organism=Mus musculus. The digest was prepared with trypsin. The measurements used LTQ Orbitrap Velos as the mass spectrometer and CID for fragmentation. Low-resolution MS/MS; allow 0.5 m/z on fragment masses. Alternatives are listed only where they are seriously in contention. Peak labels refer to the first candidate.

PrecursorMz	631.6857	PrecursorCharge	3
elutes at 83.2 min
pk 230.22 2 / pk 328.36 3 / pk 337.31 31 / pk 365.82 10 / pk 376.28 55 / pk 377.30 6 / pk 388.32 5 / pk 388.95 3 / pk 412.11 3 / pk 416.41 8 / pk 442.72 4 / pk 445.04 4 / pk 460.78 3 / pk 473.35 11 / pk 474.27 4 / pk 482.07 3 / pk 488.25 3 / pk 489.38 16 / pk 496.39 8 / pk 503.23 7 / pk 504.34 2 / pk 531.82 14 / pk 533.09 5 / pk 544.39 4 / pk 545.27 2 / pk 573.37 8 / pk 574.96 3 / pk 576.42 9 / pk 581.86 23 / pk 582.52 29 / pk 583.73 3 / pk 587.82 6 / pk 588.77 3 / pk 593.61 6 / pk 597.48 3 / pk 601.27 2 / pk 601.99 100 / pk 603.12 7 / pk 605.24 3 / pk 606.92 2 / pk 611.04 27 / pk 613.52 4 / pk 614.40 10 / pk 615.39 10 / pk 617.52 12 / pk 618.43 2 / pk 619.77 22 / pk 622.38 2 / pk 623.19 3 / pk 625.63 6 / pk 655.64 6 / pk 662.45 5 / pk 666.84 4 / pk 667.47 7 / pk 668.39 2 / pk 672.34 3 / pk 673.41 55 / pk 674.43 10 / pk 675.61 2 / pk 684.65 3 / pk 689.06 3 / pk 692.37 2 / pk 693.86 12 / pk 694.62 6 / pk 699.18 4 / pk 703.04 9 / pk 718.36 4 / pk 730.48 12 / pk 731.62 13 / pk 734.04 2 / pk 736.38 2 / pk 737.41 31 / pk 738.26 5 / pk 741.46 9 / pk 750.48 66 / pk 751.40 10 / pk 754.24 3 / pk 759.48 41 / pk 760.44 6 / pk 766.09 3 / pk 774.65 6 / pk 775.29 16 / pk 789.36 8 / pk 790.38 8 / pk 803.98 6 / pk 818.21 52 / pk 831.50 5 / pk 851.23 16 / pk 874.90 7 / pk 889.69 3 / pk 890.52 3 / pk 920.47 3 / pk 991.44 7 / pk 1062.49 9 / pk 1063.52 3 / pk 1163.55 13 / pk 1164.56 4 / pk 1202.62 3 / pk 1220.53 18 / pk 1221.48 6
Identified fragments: 337.31 y(4)++ | 365.82 y(5)++ | 376.28 y(1) | 377.30 y(1) M+1 | 416.41 y(6)++ | 489.38 y(2) | 531.82 b(6)++ | 576.42 y(3) | 582.52 b(7)++ | 601.27 y(9)++ | 611.04 b(8)++ | 673.41 y(4) | 674.43 y(4) M+1 | 692.37 b(3) | 693.86 b(10)-H2O++ | 703.04 b(10)++ | 730.48 y(5) | 750.48 b(11)-H2O++ | 759.48 b(11)++ | 831.50 y(6) | 920.47 b(4) | 991.44 b(5) | 1062.49 b(6) | 1063.52 b(6) M+1 | 1163.55 b(7) | 1164.56 b(7) M+1 | 1202.62 b(8)-H2O | 1220.53 b(8) | 1221.48 b(8) M+1
Sequence: [TMT6plex]-YWLC[Nethylmaleimide]AATGPSIK[TMT6plex]
Assignment confidence: very high, 99%
Modified residues: a TMT 6/10/11-plex tag on the N-terminus, N-ethylmaleimide on C4 and a TMT 6/10/11-plex tag on K12
Molecular formula: C83[13C]8H139N17[15N]2O22S
Calculated monoisotopic mass: 1892.0272 Da
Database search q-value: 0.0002
Protein match: Small ribosomal subunit protein RACK1 (Rack1, P68040)
Location: 246-257
Species: Mus musculus
Stretches of unproven order: Y1-L3